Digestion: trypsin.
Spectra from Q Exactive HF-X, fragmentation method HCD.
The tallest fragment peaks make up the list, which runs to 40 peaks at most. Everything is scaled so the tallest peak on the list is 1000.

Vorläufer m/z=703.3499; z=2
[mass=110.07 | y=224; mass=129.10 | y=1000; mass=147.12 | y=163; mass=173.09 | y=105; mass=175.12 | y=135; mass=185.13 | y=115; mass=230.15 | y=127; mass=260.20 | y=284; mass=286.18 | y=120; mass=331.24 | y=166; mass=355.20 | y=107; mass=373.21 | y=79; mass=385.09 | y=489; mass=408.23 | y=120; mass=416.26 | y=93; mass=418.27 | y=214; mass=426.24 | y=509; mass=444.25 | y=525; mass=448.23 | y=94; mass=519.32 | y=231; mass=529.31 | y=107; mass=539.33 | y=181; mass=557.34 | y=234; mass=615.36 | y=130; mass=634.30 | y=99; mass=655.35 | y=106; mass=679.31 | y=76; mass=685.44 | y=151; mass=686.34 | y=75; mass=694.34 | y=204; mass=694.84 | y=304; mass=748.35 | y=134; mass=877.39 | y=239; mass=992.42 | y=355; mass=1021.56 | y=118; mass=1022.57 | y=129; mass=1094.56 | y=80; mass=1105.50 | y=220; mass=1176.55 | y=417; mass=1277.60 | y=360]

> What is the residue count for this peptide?
The peptide has 12 residues.

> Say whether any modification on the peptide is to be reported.
None.

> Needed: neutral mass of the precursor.
It comes to 1404.685 Da, via (m/z − 1.00728) × 2.

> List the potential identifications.
KTALDENGEWSR
Estimated probability: 99%
Alternatives: -

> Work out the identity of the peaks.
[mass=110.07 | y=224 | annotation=unknown; mass=129.10 | y=1000 | annotation=unknown; mass=147.12 | y=163 | annotation=unknown; mass=173.09 | y=105 | annotation=unknown; mass=175.12 | y=135 | annotation=y1; mass=185.13 | y=115 | annotation=unknown; mass=230.15 | y=127 | annotation=b2; mass=260.20 | y=284 | annotation=unknown; mass=286.18 | y=120 | annotation=TAL internal; mass=331.24 | y=166 | annotation=unknown; mass=355.20 | y=107 | annotation=unknown; mass=373.21 | y=79 | annotation=unknown; mass=385.09 | y=489 | annotation=unknown; mass=408.23 | y=120 | annotation=unknown; mass=416.26 | y=93 | annotation=unknown; mass=418.27 | y=214 | annotation=unknown; mass=426.24 | y=509 | annotation=unknown; mass=444.25 | y=525 | annotation=unknown; mass=448.23 | y=94 | annotation=y3; mass=519.32 | y=231 | annotation=unknown; mass=529.31 | y=107 | annotation=unknown; mass=539.33 | y=181 | annotation=unknown; mass=557.34 | y=234 | annotation=unknown; mass=615.36 | y=130 | annotation=unknown; mass=634.30 | y=99 | annotation=y5; mass=655.35 | y=106 | annotation=unknown; mass=679.31 | y=76 | annotation=unknown; mass=685.44 | y=151 | annotation=unknown; mass=686.34 | y=75 | annotation=unknown; mass=694.34 | y=204 | annotation=precursor-H2O^2; mass=694.84 | y=304 | annotation=precursor-NH3^2; mass=748.35 | y=134 | annotation=y6; mass=877.39 | y=239 | annotation=y7; mass=992.42 | y=355 | annotation=y8; mass=1021.56 | y=118 | annotation=unknown; mass=1022.57 | y=129 | annotation=unknown; mass=1094.56 | y=80 | annotation=unknown; mass=1105.50 | y=220 | annotation=y9; mass=1176.55 | y=417 | annotation=y10; mass=1277.60 | y=360 | annotation=y11]